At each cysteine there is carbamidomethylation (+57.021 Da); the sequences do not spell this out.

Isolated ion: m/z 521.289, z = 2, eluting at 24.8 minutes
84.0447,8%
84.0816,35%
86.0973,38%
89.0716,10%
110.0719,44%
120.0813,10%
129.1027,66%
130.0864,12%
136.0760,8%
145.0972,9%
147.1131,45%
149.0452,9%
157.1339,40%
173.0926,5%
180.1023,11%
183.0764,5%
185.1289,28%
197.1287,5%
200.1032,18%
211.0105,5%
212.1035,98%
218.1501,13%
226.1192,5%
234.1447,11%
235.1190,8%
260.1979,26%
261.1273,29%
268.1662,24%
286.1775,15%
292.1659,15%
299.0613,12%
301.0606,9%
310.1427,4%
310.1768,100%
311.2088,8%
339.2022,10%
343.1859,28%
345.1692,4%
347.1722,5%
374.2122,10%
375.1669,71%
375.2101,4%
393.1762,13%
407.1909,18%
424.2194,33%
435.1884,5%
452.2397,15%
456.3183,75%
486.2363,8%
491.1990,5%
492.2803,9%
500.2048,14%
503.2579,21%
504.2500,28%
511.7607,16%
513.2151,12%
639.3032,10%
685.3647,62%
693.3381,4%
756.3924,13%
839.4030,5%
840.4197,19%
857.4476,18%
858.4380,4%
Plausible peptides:
1) ALTAPQQGQK - uncertain, 60%
Observed mass: 1040.563 Da
Assignments: y1 +K at 147.1131 | y6 at 685.3647 | y6^2 at 343.1859 | y8 +TA at 857.4476 | b2 +AL at 185.1289 | b3 +T at 286.1775 | y1-H2O at 129.1027 | y1-NH3 at 130.0864 | y8-NH3 at 840.4197 | b3-H2O at 268.1662 | b4-H2O at 339.2022 | a2 at 157.1339 | imm(Q-NH3) at 84.0447 | imm(K-NH3) at 84.0816 | imm(L/I) at 86.0973

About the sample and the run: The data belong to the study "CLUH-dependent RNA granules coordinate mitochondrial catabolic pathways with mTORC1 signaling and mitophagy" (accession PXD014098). The sample was taken from Mus musculus. The study asks how the mRNA-binding protein CLUH organises mitochondrial metabolism in liver cells in response to nutrients. Label-free proteomics compared primary hepatocytes from liver-specific Cluh knockout mice and wild-type littermates, under basal glucose-rich medium and after 2 h of HBSS starvation. Protease used: trypsin. Instrument = Q Exactive; fragmentation = HCD.